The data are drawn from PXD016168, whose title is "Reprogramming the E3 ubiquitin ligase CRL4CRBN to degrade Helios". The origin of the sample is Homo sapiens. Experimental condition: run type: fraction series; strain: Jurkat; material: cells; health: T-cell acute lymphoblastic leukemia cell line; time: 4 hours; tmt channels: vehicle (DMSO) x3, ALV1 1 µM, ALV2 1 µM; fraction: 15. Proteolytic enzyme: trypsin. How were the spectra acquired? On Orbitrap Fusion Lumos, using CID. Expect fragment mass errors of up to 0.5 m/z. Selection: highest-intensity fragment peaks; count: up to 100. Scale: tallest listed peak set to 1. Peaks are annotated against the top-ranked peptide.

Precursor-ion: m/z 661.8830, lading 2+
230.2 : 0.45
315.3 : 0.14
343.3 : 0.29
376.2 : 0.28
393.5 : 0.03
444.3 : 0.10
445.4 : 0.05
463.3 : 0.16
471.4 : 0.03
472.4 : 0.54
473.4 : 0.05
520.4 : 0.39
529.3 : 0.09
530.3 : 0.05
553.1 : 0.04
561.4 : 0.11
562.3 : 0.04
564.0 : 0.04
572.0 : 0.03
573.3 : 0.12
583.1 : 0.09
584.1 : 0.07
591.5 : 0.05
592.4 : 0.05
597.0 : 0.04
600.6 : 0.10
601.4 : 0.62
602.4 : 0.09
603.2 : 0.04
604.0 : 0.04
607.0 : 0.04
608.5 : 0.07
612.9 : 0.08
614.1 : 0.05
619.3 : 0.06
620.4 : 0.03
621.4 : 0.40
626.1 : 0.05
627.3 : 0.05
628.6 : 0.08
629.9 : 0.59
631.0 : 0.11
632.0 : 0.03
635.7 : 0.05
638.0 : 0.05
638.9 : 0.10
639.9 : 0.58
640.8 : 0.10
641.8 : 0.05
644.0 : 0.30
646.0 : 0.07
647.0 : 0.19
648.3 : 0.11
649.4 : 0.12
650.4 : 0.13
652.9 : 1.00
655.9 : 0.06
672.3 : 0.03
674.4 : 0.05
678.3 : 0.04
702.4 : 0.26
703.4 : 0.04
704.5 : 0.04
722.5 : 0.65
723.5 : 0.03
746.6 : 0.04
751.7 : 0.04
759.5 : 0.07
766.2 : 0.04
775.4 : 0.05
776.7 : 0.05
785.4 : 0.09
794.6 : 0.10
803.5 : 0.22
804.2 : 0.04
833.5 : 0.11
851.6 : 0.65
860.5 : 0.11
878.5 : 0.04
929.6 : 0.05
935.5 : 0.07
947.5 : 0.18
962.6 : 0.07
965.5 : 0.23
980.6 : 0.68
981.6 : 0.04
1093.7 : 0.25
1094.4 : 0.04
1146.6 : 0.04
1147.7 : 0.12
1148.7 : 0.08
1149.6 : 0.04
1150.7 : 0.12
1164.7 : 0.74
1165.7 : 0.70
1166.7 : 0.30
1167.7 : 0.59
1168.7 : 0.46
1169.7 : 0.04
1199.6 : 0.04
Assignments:
y1 +K(tmt)	376.2
y2 +S	463.3
y3 +G	520.4
y4 +T	621.4
y5 +T	722.5
y6 +E	851.6
y7 +E	980.6
b1 +(tmt)-L	343.3
b2 +E	472.4
b3 +E	601.4
b4 +T	702.4
b5 +T	803.5
b6 +G	860.5
b7 +S	947.5
y5-H2O	704.5
y6-H2O	833.5
y7-H2O	962.6
b5-H2O	785.4
b7-H2O	929.6
a1	315.3
a2	444.3
a3	573.3
precursor-H2O^2	652.9
b2 13C	473.4
b3 13C	602.4
b4 13C	703.4
y5 13C	723.5
y7 13C	981.6
Interpretation: (tmt)-LEETTGSK(tmt)
ID confidence: 0.99
Not ruled out: n/a
Modified residues: a TMT 6/10/11-plex tag on the N-terminus and a TMT 6/10/11-plex tag on K8
Calculated monoisotopic mass: 1321.7495 Da
Precursor mass error: +1.5 ppm
Taxon: Homo sapiens
Order not fixed by the main ion series: none